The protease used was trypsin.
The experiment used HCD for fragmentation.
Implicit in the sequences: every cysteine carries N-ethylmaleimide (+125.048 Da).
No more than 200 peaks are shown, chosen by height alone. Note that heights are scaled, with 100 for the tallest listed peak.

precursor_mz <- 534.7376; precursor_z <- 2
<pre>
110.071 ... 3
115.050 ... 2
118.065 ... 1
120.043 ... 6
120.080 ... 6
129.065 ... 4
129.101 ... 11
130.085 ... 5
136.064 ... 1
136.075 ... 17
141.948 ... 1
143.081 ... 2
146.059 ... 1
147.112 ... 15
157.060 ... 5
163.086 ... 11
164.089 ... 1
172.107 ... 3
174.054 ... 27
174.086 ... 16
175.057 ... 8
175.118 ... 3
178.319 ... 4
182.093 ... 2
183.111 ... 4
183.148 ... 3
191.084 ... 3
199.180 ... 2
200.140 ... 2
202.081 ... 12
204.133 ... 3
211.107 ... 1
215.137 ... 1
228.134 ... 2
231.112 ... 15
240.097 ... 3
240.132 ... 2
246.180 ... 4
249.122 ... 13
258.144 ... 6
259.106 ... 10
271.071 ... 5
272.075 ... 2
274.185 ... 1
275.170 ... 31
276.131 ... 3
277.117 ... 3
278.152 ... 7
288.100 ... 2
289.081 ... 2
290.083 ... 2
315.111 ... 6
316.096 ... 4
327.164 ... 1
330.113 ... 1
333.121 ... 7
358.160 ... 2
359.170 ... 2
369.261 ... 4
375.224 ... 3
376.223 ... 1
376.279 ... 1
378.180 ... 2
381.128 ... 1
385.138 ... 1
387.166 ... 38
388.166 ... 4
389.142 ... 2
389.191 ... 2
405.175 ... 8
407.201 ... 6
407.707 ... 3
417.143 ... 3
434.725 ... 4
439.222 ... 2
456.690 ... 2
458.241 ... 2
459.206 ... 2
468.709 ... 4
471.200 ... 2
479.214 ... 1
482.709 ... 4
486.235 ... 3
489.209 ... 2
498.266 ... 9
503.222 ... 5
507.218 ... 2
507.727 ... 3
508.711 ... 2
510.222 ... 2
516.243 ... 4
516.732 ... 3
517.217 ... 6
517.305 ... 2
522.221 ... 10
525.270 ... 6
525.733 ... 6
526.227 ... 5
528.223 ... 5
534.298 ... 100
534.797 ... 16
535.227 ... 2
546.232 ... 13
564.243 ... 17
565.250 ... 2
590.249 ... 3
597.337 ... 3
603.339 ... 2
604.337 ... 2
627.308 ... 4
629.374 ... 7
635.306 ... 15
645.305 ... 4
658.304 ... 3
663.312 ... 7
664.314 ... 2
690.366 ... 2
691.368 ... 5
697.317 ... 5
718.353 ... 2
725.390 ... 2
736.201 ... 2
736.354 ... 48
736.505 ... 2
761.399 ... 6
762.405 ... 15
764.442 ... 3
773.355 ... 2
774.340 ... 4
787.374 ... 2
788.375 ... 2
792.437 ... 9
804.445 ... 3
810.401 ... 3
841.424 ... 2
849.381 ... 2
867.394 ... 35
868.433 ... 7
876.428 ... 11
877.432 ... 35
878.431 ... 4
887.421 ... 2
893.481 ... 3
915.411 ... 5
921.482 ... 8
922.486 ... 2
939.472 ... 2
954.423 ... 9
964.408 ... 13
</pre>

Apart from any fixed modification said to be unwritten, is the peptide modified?
No, none to report.

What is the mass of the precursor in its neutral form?
The expression (m/z − 1.00728) × 2 evaluates to 1067.461 Da.

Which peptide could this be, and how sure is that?
NSMTLDEMK
Confidence: 0.99
Could also be: none found

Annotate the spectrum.
736.354 y6
867.394 y7
174.086 a2
147.112 y1
635.306 y5
202.081 b2
129.101 y1-H2O
522.221 y4
954.423 y8
278.152 y2
333.121 b3
525.733 precursor-H2O^2+
315.111 b3-H2O
407.201 y3
130.085 y1-NH3
526.227 precursor-NH3^2+
316.096 b3-NH3
468.709 y8-H2O^2+
417.143 b4-NH3
358.160 LDE internal
849.381 y7-H2O
459.206 TLDE internal

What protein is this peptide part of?
Peptidyl-prolyl cis-trans isomerase, cyclophilin-type (Rt10032_c01g0277, A0A511K7E0, Rhodotorula toruloides), residues 471 to 479; number of other genes with the same peptide: 2.

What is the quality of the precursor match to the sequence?
Calculated m/z: 534.7386; error: -1.9 ppm.

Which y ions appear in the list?
y1, y2, y3, y4, y5, y6, y7 and y8.

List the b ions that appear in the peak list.
b2 and b3.